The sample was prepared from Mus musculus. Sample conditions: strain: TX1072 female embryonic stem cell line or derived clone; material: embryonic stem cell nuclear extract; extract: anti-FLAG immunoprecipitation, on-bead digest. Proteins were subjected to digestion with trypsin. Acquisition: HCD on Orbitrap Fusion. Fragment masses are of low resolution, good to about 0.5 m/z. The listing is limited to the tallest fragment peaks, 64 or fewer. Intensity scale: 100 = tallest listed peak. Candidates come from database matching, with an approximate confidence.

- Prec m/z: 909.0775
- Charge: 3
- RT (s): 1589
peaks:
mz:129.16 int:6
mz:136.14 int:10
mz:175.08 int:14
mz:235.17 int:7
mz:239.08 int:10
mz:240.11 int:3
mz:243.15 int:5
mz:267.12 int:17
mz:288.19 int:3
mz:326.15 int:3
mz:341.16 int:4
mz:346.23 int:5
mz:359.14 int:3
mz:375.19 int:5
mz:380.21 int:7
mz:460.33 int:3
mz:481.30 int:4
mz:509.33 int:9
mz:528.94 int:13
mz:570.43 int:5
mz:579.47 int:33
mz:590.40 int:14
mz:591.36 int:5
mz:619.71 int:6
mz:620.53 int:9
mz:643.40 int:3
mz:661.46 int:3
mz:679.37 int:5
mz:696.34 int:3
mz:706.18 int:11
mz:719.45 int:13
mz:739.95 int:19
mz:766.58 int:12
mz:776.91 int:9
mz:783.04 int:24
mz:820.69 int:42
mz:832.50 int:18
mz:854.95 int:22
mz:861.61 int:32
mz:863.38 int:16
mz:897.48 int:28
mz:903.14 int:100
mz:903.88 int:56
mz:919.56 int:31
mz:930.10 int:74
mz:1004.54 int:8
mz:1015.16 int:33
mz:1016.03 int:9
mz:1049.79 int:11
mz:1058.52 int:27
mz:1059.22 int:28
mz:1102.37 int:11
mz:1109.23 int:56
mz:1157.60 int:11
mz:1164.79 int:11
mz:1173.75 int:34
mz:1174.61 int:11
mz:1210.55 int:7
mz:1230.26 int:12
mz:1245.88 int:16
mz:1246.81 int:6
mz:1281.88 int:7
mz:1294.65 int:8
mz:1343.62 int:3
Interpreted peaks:
175.08: y1
375.19: y3
590.40: y5
719.45: y6
832.50: y7
919.56: y8
460.33: y8^2
528.94: y9^2
1157.60: y10
579.47: y10^2
861.61: y16^2
930.10: y17^2
620.53: y17^3
1015.16: y19^2
1058.52: y20^2
706.18: y20^3
1109.23: y21^2
739.95: y21^3
1173.75: y22^2
783.04: y22^3
1230.26: y23^2
820.69: y23^3
1281.88: y24^2
854.95: y24^3
267.12: b2
380.21: b3
509.33: b4
1004.54: b9
903.88: b17^2
1164.79: y22-H2O^2
679.37: b6-H2O
239.08: a2
481.30: a4
903.14: precursor-H2O^3
136.14: Y immonium
591.36: y5 iso1
ID: YCIETSGIHSSGSMDTHSLESKAER
P(correct): 0.99
Close rivals: nothing close
Mods: none
Elemental formula: C111H177N33O43S2
Calculated mass: 2724.2119 Da
Cleavages seen: 16 of 24
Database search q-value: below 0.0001
Protein's organism: Mus musculus
Order not shown by the fragments: G7-I8, S10-D15, S21-K22, A23-E24